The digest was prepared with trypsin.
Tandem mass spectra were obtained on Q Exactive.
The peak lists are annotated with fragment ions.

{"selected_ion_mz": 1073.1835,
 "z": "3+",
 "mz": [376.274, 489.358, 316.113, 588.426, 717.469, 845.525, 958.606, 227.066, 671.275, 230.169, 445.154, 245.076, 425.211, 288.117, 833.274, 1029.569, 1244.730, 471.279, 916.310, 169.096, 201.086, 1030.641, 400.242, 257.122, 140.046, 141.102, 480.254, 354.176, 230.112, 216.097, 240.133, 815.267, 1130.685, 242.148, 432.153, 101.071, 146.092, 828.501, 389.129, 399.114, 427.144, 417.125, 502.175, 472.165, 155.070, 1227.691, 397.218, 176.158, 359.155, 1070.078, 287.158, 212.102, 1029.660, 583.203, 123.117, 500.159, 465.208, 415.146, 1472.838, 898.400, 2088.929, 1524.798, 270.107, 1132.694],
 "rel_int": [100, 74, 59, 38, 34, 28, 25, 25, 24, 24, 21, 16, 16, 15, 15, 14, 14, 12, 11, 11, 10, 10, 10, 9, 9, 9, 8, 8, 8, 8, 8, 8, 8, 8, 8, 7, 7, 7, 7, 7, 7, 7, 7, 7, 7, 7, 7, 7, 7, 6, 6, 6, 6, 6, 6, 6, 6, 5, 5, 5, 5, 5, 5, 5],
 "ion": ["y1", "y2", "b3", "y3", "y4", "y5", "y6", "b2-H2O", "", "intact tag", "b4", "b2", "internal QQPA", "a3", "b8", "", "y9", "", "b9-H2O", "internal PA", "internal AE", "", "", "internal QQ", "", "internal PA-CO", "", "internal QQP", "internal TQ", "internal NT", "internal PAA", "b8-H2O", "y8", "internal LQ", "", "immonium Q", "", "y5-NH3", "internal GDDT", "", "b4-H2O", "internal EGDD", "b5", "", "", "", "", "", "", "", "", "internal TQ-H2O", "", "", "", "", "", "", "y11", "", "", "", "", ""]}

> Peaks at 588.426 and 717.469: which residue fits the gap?
With a residue mass of 129.043, glutamate (E) matches the gap of 129.043.

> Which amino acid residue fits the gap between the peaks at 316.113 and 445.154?
It works out to 129.041, which fits glutamate (E) (residue mass 129.043).

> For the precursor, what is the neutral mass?
M = (m/z − 1.00728) × 3 = 3216.529 Da.

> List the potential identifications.
[Acetyl]-SDAEGDDTTQQPAAGGAMDINTALQEVLK[TMT6plex] 99%

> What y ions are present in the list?
y1, y2, y3, y4, y5, y6, y8, y9 and y11.